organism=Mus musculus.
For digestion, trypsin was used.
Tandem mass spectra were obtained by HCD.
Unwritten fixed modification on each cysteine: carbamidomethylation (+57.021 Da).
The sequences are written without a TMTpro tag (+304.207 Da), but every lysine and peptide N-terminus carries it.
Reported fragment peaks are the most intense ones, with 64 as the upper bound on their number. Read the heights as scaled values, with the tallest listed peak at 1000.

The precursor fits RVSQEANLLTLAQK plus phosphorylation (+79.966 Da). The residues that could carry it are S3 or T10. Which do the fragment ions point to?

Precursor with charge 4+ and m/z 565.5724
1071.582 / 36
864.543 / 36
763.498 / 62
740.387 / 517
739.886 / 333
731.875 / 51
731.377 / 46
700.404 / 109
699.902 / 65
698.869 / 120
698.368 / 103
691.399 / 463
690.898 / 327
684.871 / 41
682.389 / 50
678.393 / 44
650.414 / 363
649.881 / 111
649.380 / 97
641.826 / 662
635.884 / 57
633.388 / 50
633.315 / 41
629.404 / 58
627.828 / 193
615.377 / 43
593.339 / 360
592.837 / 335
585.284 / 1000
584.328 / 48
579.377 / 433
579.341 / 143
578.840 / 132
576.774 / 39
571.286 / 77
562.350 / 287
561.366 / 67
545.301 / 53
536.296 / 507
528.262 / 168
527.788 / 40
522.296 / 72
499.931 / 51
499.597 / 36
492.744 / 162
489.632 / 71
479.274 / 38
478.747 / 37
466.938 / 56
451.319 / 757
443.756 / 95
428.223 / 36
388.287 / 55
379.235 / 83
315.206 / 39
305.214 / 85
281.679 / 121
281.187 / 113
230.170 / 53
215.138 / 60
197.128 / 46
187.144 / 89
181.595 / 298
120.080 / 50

So it is S3: RVS(ph)QEANLLTLAQK. Compatible with b6²⁺ at 528.262, b7²⁺ at 585.284 and b8²⁺ at 641.826: S3. Not compatible: T10.

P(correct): 99%
Peak annotations: int(LT-CO) = 187.144 | int(LT-H2O) = 197.128 | int(LT) = 215.138 | y2-NH3²⁺ = 281.679 | cleaved tag = 305.214 | b3-H3PO4²⁺ = 315.206 | b4-H3PO4²⁺ = 379.235 | b4²⁺ = 428.223 | b5-H3PO4²⁺ = 443.756 | y1 = 451.319 | b6-H3PO4²⁺ = 479.274 | b5²⁺ = 492.744 | b6²⁺ = 528.262 | b7-H3PO4²⁺ = 536.296 | y2-H2O = 561.366 | y2-NH3 = 562.350 | b7-NH3²⁺ = 576.774 | y2 = 579.377 | b7²⁺ = 585.284 | b8-H3PO4²⁺ = 592.837 | b8-H3PO4²⁺ M+1 = 593.339 | b3-H3PO4 = 629.404 | b8-NH3²⁺ = 633.315 | y3-NH3 = 633.388 | b8²⁺ = 641.826 | b9-H3PO4²⁺ = 649.380 | b9-H3PO4²⁺ M+1 = 649.881 | y3 = 650.414 | b9²⁺ = 698.368 | b9²⁺ M+1 = 698.869 | b10-H3PO4²⁺ = 699.902 | b10-H3PO4²⁺ M+1 = 700.404 | b10-H2O²⁺ = 739.886 | b10-H2O²⁺ M+1 = 740.387 | y4 = 763.498 | y5 = 864.543 | b7-H3PO4 = 1071.582